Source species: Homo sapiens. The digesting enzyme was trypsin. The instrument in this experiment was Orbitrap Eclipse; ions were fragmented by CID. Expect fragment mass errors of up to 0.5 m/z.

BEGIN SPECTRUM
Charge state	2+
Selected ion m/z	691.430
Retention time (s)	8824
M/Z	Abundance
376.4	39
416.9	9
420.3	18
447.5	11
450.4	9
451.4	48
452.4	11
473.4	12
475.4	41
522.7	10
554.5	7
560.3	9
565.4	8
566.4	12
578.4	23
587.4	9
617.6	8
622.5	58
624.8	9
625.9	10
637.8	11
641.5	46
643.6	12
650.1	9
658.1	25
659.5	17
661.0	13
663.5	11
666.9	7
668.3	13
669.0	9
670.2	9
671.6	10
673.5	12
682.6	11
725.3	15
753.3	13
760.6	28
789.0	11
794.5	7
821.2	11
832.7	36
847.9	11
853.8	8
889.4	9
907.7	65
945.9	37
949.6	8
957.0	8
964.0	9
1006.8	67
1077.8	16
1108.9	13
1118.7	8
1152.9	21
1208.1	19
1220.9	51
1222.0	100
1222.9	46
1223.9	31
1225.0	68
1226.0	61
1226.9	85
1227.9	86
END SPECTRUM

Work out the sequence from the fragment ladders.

From precursor m/z 691.430 and charge 2+, the neutral mass comes to 1380.845 Da.

y ladder (C-terminus first), start = water + proton (19.018):
y? 663.5: +644.5 = a stretch that the mass alone does not identify
y? 760.6: +97.1 = P
y? 907.7: +147.1 = F
y? 1006.8: +99.1 = V
From the end of the y ladder to the whole peptide (MH+): 375.1 = A with the terminal +304.21

b series, N-terminal end first, starting from the mass of a proton (1.007):
b1 376.4: +375.4 = A with the terminal +304.21
b2 475.4: +99.0 = V
b3 622.5: +147.1 = F
b5 832.7: +210.2 = a gap that fits L/I + P (order open)
b6 945.9: +113.2 = L/I
b7 1108.9: +163.0 = Y
Beyond the last b ion, up to the whole peptide (MH+, less water): 254.9 = a gap that fits R + V (order open)

From b 832.7, y 663.5 and the neutral mass: 113.3 = L/I

That gives (+304.21)-AVFPLLY[gap 254.9]; these steps do not settle the rest. L = Leu or Ile.

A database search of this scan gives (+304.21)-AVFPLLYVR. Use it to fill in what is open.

- VR: calculated 255.170, observed 254.9
Peptide mass: 1380.845 Da (calculated).

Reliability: 0.99
Peak identities:
m/z 663.5: y5
m/z 760.6: y6 +P
m/z 907.7: y7 +F
m/z 1006.8: y8 +V
m/z 376.4: b1 +(+304.21)-A
m/z 475.4: b2 +V
m/z 622.5: b3 +F
m/z 832.7: b5 +PL
m/z 945.9: b6 +L
m/z 1108.9: b7 +Y
m/z 447.5: a2
m/z 682.6: prec-H2O^2